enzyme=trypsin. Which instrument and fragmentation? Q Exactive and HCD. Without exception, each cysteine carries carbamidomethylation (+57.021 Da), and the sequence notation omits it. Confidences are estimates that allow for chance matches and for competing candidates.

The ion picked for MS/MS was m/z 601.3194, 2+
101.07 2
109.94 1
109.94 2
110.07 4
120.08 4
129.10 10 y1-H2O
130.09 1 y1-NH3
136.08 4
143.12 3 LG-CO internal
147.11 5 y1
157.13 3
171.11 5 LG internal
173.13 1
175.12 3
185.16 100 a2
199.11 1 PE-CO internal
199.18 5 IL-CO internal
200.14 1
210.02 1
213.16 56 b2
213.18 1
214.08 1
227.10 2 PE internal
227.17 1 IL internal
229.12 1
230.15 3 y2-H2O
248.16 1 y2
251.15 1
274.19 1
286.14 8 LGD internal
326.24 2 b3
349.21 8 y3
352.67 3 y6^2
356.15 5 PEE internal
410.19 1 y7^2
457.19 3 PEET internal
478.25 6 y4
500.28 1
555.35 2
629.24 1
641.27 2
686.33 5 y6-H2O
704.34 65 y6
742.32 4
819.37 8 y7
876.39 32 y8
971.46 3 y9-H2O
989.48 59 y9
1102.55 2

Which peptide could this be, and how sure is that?
* VILGDPEETTK	confident